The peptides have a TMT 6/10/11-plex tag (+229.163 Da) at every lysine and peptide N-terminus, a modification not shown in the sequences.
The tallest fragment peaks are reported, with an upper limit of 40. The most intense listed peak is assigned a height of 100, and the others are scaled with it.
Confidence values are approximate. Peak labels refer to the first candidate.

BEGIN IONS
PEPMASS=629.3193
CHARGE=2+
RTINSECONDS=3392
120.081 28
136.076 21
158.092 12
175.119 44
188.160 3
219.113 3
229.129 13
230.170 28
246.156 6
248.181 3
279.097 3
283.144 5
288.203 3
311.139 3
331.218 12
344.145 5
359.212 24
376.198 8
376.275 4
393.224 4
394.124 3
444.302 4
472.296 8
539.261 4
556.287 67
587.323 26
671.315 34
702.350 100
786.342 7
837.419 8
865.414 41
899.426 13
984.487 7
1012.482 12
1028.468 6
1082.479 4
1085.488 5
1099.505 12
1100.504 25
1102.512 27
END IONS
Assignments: {"175.12": "y1", "246.16": "y2", "393.22": "y3", "556.29": "y4", "671.32": "y5", "786.34": "y6", "899.43": "y7", "359.21": "b1", "472.30": "b2", "587.32": "b3", "702.35": "b4", "865.41": "b5", "1012.48": "b6", "158.09": "y1-NH3", "229.13": "y2-NH3", "376.20": "y3-NH3", "539.26": "y4-NH3", "331.22": "a1", "444.30": "a2", "837.42": "a5", "984.49": "a6", "219.11": "int. FA", "279.10": "int. DY", "283.14": "int. YF-CO", "311.14": "int. YF", "344.15": "int. IDD", "394.12": "int. DDY", "120.08": "imm(F)", "136.08": "imm(Y)", "230.17": "cleaved tag"}
Possible peptides:
1. EIDDYFAR [near certain, 99%]
Error: +0.0 ppm
Cleavages seen: 7 of 7
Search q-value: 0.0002
Observed mass: 1256.624 Da
Residues whose order the peaks leave open: none

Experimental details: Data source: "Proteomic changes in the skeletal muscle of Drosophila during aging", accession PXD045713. The sample material stems from Drosophila melanogaster. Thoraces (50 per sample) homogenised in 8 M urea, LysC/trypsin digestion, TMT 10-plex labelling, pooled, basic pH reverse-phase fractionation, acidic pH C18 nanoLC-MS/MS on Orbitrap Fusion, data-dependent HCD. Sample conditions: run type: fraction series; strain: w1118; material: thorax (skeletal muscle), male; mixed conditions: age 1 week and 8 weeks; fraction: 8. Digestion: trypsin. These are HCD spectra acquired on Orbitrap Fusion.